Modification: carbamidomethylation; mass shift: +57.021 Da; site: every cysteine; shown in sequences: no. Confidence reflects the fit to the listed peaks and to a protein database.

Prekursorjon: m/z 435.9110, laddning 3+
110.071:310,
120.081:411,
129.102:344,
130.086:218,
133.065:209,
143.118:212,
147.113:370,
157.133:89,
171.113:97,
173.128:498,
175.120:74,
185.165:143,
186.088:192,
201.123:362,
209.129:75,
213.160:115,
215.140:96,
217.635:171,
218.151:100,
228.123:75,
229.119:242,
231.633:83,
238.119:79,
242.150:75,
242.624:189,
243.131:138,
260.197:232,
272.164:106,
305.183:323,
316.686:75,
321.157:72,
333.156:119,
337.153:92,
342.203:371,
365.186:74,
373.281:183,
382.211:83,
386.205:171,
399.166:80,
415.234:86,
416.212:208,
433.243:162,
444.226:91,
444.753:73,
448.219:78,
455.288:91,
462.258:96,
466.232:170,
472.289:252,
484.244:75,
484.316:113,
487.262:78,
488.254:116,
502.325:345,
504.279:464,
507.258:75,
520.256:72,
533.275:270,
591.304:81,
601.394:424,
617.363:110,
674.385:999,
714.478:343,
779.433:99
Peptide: TVANFVGLAQGTK [0.99]
Chemical formula: C58H96N16O18; Bond coverage: 10 of 12; Precursor neutral mass: 1304.711 Da; Residues the ladder does not order: T1-V2, G11-T12
Matched peaks: 120.08 = imm. F, 129.10 = y1-H2O, 130.09 = y1-NH3, 147.11 = y1, 173.13 = a2, 201.12 = b2, 242.15 = int. GLA, 272.16 = b3, 305.18 = y3, 333.16 = int. ANF, 386.21 = b4, 415.23 = y4-H2O, 416.21 = y4-NH3, 433.24 = y4, 504.28 = y5, 533.28 = b5, 617.36 = y6, 674.39 = y7

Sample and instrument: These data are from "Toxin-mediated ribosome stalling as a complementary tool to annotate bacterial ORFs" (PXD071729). Derived from Mycobacterium tuberculosis H37Rv. Protease for the digest: trypsin. Measurements were performed with Orbitrap Eclipse as the instrument.